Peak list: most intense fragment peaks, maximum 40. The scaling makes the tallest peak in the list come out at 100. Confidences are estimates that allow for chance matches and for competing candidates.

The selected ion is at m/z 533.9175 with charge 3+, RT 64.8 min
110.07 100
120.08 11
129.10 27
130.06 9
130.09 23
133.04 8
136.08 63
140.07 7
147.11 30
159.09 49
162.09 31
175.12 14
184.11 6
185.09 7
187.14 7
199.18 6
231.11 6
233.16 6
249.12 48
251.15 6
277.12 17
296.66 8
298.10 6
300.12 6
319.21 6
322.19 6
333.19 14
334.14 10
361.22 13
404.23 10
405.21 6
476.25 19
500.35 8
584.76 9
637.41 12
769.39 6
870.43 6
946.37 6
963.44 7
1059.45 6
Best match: [Delta:H(2)C(2)]-YSGVC[Carbamidomethyl]HTDLHAWK 85%
Calculated mass: 1598.7300 Da; Neutral mass: 1598.731 Da
Marked peaks: 110.07 (immonium H), 136.08 (immonium Y), 159.09 (immonium W), 249.12 (a2), 162.09 (a1), 147.11 (y1), 129.10 (y1-H2O), 130.09 (y1-NH3), 277.12 (b2), 333.19 (y2), 334.14 (b3), 404.23 (y3), 133.04 (immonium C(cam)), 251.15 (LH internal), 298.10 (C[Carbamidomethyl]H internal), 946.37 (b8), 1059.45 (b9), 870.43 (y7), 769.39 (y6), 322.19 (LHA internal)

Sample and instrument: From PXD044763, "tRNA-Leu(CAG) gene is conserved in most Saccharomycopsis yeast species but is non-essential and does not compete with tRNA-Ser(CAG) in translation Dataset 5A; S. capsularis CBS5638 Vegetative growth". Organism of origin: Saccharomycopsis capsularis. Cells scraped from YPD agar; Preomics iST lysis, LysC/trypsin digestion, with or without iST column fractionation; C18 nanoLC (60 or 180 min gradient) on Q Exactive, data-dependent top-12 HCD. The sample: strain: CBS5638; material: cells; time: 3 days (vegetative growth); medium: YPD agar. The proteins had been digested by trypsin. Fragmentation: HCD; instrument: Q Exactive.